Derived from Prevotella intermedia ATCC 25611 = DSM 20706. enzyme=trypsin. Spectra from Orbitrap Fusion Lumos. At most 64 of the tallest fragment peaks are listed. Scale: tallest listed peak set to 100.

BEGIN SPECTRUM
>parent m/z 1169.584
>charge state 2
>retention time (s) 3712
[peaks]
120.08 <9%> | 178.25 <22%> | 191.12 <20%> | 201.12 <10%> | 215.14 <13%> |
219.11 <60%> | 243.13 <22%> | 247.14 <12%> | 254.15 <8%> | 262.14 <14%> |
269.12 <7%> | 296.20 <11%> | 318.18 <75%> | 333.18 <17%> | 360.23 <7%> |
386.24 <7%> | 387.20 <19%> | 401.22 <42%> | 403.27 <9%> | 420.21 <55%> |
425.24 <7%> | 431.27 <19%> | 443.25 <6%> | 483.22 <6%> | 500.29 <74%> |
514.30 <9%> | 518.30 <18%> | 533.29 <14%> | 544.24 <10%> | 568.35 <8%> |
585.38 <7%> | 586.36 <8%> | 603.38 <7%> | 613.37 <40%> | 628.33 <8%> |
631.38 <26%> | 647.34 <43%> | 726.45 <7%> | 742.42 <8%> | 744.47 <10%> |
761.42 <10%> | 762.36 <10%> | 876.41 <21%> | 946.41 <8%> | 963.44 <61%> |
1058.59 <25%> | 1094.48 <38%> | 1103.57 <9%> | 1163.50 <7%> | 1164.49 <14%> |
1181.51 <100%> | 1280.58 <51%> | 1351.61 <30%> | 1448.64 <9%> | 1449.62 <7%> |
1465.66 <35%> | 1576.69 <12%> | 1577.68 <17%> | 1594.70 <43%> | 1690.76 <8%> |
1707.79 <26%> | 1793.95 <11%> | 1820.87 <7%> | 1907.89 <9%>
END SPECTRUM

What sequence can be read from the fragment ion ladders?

Given a precursor m/z of 1169.584 and a charge of 2+, the neutral mass equals 2337.153 Da.

y ladder from the C-terminus, baseline water + proton = 19.018:
y2 262.14: +243.12 = a gap that fits D + K, or R + S (order open)
y3 333.18: +71.04 = A
y4 420.21: +87.03 = S
y5 533.29: +113.08 = L/I
y6 647.34: +114.05 = N
y7 762.36: +115.02 = D
y8 876.41: +114.05 = N
y9 963.44: +87.03 = S
y10 1094.48: +131.04 = M
y11 1181.51: +87.03 = S
y12 1280.58: +99.07 = V
y13 1351.61: +71.03 = A
y14 1465.66: +114.05 = N
y15 1594.70: +129.04 = E
y16 1707.79: +113.09 = L/I
y17 1820.87: +113.08 = L/I
y18 1907.89: +87.02 = S
From the last y ion to the intact peptide (MH+): 430.27 = an unresolved gap

We read the b series from the N-terminus, starting from a proton (1.007):
b2 219.11: +218.10 = a gap that fits A + F (order open)
b3 318.18: +99.07 = V
b4 431.27: +113.09 = L/I
b5 518.30: +87.03 = S
b6 631.38: +113.08 = L/I
b7 744.47: +113.09 = L/I
b ion 1058.59: +314.12 = a gap that fits Q + W (order open)

What the steps support is [218.10]VLSLLENAVSMSNDNLSA[243.12]; they leave the rest open. Each L may be isoleucine.

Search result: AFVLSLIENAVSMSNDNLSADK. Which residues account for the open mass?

218.10 Da is AF, whose residues add up to 218.106.
243.12 Da is DK, whose residues add up to 243.122.
Peptide mass: 2337.152 Da (calculated).

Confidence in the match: very strong, 99%
Peak labels: immonium F at 120.08; a2 at 191.12; int LS at 201.12; int IE-28 at 215.14; b2 at 219.11; int IE at 243.13; int FV at 247.14; y2 at 262.14; b3 at 318.18; y3 at 333.18; int FVL at 360.23; a4 at 403.27; y4 at 420.21; b4 at 431.27; int SLIE at 443.25; b5-18 at 500.29; b5 at 518.30; y5 at 533.29; a6 at 603.38; b6-18 at 613.37; b6 at 631.38; y6 at 647.34; b7-18 at 726.45; b7 at 744.47; y7 at 762.36; y8 at 876.41; y9-17 at 946.41; y9 at 963.44; b10 at 1058.59; y10 at 1094.48; y11-18 at 1163.50; y11-17 at 1164.49; y11 at 1181.51; y12 at 1280.58; y13 at 1351.61; y14-17 at 1448.64; y14 at 1465.66; y15-18 at 1576.69; y15-17 at 1577.68; y15 at 1594.70; y16-17 at 1690.76; y16 at 1707.79; y17 at 1820.87; y18 at 1907.89